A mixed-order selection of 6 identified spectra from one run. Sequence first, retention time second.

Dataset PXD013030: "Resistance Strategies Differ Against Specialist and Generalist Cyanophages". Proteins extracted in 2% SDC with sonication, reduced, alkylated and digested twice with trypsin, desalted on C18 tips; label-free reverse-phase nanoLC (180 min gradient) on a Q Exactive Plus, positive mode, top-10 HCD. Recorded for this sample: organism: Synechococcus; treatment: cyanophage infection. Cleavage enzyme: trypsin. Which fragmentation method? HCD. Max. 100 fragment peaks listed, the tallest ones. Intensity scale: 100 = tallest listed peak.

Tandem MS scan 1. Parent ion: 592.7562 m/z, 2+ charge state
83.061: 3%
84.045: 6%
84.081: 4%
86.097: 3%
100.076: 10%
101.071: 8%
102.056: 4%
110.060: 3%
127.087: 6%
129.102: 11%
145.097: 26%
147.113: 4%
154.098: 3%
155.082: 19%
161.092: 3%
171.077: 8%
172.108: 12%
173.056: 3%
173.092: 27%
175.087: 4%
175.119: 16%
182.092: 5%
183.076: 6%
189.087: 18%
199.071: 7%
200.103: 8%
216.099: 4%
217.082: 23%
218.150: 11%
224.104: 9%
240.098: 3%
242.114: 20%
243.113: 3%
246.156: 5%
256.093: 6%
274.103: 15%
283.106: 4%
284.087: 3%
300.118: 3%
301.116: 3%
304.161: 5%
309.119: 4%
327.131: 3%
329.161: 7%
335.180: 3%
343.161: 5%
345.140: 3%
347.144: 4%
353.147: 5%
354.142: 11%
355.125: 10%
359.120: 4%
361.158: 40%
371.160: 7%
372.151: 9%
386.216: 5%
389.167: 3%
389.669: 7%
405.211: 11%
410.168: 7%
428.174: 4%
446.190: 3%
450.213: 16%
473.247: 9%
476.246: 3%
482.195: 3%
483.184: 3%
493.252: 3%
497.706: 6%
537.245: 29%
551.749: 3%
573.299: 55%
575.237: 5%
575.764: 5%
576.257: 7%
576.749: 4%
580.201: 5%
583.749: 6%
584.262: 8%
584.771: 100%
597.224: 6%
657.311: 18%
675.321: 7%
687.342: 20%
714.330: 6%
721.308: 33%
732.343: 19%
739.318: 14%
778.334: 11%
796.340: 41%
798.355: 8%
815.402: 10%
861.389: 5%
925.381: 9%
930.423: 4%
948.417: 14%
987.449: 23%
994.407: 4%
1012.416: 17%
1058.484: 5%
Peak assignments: y1 (175.119); y2 (246.156); y4 (450.213); y5 (537.245); y6 (739.318); y7 (796.340); y8 (925.381); y9 (1012.416); b2 (173.092); b4 (389.167); b5 (446.190); y4-64 (386.216); y5-64 (473.247); y6-64 (675.321); y6-18 (721.308); y6-18^2 (361.158); y7-64 (732.343); y7-18 (778.334); y7-18^2 (389.669); y8-64 (861.389); y9-64 (948.417); y9-18 (994.407); y9-18^2 (497.706); b2-18 (155.082); b3-18 (242.114); b4-18 (371.160); b5-18 (428.174); a2 (145.097); parent-18^2 (583.749); int SEG-18 (256.093); int SEG (274.103); imm E-18 (84.045); imm E (102.056)
Best match: ATSEGW(ox)SGM(ox)AR (probable, 90%)
Recorded at 46.9 min

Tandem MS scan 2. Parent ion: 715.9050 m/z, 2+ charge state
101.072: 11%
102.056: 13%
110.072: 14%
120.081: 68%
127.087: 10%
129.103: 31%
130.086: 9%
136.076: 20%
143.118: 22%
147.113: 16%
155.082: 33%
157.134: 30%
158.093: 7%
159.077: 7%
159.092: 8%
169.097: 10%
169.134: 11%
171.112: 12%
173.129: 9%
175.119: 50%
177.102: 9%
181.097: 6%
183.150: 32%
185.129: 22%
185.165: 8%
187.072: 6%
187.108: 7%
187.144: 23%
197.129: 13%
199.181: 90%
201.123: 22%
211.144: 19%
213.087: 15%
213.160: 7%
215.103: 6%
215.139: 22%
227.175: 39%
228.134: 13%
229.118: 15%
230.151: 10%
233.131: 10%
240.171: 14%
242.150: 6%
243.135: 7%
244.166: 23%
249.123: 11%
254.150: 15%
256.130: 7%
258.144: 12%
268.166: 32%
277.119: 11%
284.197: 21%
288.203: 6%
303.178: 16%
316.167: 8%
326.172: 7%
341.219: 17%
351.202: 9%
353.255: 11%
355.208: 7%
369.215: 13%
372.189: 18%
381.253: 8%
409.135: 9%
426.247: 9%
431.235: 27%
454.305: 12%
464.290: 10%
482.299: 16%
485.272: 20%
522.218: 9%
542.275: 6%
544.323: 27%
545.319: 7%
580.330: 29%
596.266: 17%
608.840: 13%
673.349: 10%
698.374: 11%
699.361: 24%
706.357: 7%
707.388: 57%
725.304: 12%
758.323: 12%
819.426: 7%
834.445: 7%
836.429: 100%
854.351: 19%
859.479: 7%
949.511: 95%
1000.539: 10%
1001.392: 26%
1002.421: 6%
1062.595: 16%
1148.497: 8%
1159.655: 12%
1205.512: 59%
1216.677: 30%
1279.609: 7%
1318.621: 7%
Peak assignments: y1 (175.119); y2 (303.178); y3 (431.235); y4 (544.323); y5 (707.388); y6 (836.429); y7 (949.511); y8 (1062.595); y9 (1159.655); y9^2 (580.330); y10 (1216.677); y10^2 (608.840); b2 (215.139); b4 (369.215); b5 (482.299); y1-17 (158.093); b2-18 (197.129); b3-18 (254.150); b4-18 (351.202); b5-18 (464.290); a2 (187.144); a3 (244.166); a4 (341.219); a5 (454.305); int TGP (256.130); int GPI (268.166); int GPIL (381.253); imm Q (101.072); imm E (102.056); imm Y (136.076)
Best match: LTGPILEYIQQR (confident, 99%)
Recorded at 177.9 min

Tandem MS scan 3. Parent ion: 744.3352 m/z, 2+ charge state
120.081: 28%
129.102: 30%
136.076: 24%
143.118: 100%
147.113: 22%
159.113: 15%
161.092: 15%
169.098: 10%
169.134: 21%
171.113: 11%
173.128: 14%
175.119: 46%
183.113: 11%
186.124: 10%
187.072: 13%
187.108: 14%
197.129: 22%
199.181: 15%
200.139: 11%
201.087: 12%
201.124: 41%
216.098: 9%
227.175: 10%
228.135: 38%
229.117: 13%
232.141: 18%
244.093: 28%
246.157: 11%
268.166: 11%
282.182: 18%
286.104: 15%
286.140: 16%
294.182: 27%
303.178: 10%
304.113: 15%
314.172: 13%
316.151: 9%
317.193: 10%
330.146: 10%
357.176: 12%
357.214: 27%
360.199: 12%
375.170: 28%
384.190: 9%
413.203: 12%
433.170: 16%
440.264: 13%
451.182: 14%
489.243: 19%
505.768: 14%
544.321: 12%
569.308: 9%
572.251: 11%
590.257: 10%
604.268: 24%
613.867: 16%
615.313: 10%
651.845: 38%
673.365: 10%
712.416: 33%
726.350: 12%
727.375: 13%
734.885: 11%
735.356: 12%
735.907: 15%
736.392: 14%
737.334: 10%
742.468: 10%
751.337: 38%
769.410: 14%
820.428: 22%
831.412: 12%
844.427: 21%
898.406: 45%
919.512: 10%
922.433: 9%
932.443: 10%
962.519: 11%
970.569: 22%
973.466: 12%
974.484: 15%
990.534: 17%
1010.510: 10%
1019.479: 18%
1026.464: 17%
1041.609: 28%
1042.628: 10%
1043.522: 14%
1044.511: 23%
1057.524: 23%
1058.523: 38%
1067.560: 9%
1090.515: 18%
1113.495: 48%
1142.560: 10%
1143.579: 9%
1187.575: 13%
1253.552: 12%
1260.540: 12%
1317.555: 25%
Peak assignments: y1 (175.119); y2 (232.141); y3 (360.199); y4 (489.243); y5 (604.268); y6 (751.337); y7 (898.406); y8 (1026.464); y9 (1113.495); y10 (1260.540); y11 (1317.555); b1 (171.113); b2 (228.135); b3 (375.170); b5 (590.257); b6 (737.334); y11-64 (1253.552); b5-18 (572.251); a1 (143.118); a2 (200.139); imm F (120.081)
Best match: (cam)-LGM(ox)SQFFDEQGR (probable, 90%)
Recorded at 123.4 min

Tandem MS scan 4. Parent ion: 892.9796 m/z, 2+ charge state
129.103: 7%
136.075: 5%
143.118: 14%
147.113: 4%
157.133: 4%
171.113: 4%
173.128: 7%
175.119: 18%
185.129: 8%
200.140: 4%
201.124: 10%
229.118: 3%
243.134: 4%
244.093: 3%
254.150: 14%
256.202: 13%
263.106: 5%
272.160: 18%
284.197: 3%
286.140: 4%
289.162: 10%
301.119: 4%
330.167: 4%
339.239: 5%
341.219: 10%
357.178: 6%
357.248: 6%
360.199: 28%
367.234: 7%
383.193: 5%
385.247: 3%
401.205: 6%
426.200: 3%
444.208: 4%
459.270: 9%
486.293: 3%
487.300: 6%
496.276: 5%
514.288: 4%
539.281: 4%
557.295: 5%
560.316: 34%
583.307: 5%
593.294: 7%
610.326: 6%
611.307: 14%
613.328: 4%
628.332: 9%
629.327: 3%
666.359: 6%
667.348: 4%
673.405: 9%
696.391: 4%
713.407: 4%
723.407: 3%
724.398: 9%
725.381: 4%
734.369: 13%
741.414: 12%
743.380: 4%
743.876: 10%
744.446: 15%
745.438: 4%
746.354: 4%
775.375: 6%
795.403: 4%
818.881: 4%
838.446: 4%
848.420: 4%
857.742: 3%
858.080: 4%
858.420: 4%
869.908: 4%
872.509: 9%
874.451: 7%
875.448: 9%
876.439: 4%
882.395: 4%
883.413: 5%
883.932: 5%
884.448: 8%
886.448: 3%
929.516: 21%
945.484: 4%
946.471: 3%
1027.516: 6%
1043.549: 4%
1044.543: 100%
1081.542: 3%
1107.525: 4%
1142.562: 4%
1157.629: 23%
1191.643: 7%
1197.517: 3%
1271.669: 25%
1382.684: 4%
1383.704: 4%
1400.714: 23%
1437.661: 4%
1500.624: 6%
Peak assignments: y1 (175.119); y2 (289.162); y3 (360.199); y4 (459.270); y5 (560.316); y6 (673.405); y7 (744.446); y9 (929.516); y10 (1044.543); y11 (1157.629); y12 (1271.669); y13 (1400.714); b2 (185.129); b3 (272.160); b4 (385.247); b5 (514.288); b6 (628.332); b7 (741.414); y10-17 (1027.516); b3-18 (254.150); b4-18 (367.234); b5-18 (496.276); b6-18 (610.326); b6-17 (611.307); b7-18 (723.407); a2 (157.133); a4 (357.248); a5 (486.293); int VA-28 (143.118); int VA (171.113); int SI-28 (173.128); int SI (201.124); int IN(deam) (229.118); int IE (243.134); int EN (244.093); int IN(deam)G (286.140); int SIE (330.167); int IEN (357.178); int ASIE (401.205); int SIEN (444.208)
Best match: LASIENIN(deam)GQAITVANR (confident, 99%)
Recorded at 142.4 min

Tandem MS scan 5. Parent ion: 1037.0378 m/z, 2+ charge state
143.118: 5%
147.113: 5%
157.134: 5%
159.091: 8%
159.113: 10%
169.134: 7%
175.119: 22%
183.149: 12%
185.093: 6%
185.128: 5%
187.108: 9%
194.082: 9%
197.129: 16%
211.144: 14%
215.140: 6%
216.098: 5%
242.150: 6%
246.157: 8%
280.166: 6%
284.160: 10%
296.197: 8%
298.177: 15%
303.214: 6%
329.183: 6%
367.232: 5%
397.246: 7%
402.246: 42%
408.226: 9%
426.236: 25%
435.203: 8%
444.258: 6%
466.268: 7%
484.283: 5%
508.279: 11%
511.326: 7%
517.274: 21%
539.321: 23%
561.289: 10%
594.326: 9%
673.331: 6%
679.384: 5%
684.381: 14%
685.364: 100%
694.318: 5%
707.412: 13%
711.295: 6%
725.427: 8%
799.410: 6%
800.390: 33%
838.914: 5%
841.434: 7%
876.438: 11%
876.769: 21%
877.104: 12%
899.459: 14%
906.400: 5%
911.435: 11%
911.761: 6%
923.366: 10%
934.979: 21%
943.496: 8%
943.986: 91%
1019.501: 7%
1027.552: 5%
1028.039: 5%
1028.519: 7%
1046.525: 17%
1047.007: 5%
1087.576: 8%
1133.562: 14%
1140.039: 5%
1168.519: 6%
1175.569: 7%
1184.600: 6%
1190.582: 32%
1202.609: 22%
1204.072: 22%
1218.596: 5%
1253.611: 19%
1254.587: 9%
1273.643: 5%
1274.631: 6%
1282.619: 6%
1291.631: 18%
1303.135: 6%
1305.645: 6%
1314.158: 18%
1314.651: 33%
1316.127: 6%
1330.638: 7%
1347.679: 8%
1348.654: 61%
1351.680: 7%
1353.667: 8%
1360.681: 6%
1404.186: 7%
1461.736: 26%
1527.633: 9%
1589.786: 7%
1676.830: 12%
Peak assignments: y1 (175.119); y2 (246.157); y4 (402.246); y5 (517.274); y7 (685.364); y8 (800.390); y9 (899.459); y10 (1046.525); y11 (1133.562); y12 (1190.582); y13 (1291.631); y14 (1348.654); y15 (1461.736); y16 (1589.786); y17 (1676.830); y17^2 (838.914); y19^2 (943.986); b2 (187.108); b3 (284.160); b4 (397.246); b5 (484.283); b7 (725.427); b11 (1027.552); y14-18 (1330.638); y19-18^2 (934.979); b5-18 (466.268); b6-18 (594.326); b7-18 (707.412); a2 (159.113); parent-18^2 (1028.039); parent-17^2 (1028.519); int VP-28 (169.134); int PL-28 (183.149); int VP (197.129); int PL (211.144); int SQ (216.098); int QL (242.150); int PLS-18 (280.166); int PLS (298.177); int LSQ (329.183); int PLSQ (426.236); int PLSQL (539.321)
Best match: SVPLSQLGTGSFVDPAN(deam)GVAR (confident, 99%)
Recorded at 173.2 min

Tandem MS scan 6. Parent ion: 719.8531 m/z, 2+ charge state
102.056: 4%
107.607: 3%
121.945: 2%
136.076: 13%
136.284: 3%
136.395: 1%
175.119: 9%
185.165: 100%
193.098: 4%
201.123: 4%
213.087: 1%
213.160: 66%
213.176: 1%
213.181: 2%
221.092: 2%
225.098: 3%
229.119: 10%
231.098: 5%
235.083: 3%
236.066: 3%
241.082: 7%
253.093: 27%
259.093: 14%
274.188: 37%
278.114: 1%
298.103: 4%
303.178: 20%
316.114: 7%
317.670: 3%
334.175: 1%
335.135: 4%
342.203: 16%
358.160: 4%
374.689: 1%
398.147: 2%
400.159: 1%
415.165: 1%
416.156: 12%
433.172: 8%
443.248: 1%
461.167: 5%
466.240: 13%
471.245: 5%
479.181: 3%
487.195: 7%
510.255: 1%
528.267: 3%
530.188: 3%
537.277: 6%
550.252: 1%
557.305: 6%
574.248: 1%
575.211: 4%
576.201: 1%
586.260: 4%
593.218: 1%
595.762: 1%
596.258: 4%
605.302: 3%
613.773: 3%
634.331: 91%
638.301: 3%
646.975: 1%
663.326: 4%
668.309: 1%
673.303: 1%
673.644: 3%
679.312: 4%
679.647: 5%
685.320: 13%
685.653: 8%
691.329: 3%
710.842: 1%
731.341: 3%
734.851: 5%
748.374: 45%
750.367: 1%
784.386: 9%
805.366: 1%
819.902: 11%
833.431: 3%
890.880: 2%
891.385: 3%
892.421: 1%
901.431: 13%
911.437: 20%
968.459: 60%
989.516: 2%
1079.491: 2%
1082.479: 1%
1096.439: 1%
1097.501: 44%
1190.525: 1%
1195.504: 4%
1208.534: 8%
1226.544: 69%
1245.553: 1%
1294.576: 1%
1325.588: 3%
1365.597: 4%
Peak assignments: y1 (175.119); y3 (303.178); y4 (466.240); y5 (537.277); y6 (634.331); y6^2 (317.670); y7 (748.374); y7^2 (374.689); y8 (911.437); y9 (968.459); y10 (1097.501); y11 (1226.544); y11^2 (613.773); b2 (213.160); b3 (342.203); b4 (471.245); b5 (528.267); b6 (691.329); b7 (805.366); y7-17 (731.341); y10-18 (1079.491); y11-18 (1208.534); b5-18 (510.255); a2 (185.165); a4 (443.248); parent-18^2 (710.842); int GY-28 (193.098); int VE-28 (201.123); int GY (221.092); int VE (229.119); int EE-28 (231.098); int EE-18 (241.082); int EE (259.093); int YN (278.114); int EEG-18 (298.103); int EEG (316.114); int GYN (335.135); int VEE (358.160); int EEGY (479.181); imm E (102.056); imm Y (136.076)
Best match: LVEEGYNPAYGAR (confident, 99%)
Recorded at 102.6 min